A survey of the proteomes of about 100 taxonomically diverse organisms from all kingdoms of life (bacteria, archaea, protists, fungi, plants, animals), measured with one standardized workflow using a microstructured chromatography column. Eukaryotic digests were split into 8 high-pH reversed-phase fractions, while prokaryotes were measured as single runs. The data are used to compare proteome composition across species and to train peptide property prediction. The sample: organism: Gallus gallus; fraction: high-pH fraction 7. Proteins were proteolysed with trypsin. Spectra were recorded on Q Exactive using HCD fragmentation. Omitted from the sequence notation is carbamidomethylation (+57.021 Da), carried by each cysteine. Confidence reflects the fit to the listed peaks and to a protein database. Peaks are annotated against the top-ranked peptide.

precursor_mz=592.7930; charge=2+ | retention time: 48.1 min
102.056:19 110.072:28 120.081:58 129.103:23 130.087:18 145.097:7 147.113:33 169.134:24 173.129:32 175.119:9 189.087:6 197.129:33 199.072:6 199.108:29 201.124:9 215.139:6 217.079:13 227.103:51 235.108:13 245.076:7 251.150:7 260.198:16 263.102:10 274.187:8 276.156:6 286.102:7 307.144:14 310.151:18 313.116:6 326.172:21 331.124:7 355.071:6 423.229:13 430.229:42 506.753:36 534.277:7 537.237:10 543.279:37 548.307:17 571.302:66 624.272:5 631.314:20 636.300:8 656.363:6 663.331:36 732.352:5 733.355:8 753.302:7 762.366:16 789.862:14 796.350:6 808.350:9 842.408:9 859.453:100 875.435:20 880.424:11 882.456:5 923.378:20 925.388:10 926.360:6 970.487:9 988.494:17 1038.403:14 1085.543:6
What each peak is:
m/z 147.113: y1
m/z 260.198: y2
m/z 875.435: y7
m/z 506.753: y8^2
m/z 310.151: b3
m/z 796.350: b7
m/z 925.388: b8
m/z 129.103: y1-H2O
m/z 130.087: y1-NH3
m/z 145.097: a2
m/z 102.056: immonium E
m/z 110.072: immonium H
Interpretation: TAHLEEDELK
ID confidence: high
Alternatives: none
Chemical formula: C50H81N13O20
Theoretical neutral mass: 1183.5721 Da
Matched intensity: 20%
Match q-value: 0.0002
From protein: 3-ketoacyl-[acyl-carrier-protein] reductase beta subunit (CBR4, A0A8V0XZX3)
Precursor neutral mass: 1183.571 Da
Termini: one end was not made by the enzyme
Stretches of unproven order: T1-A2, L4-D7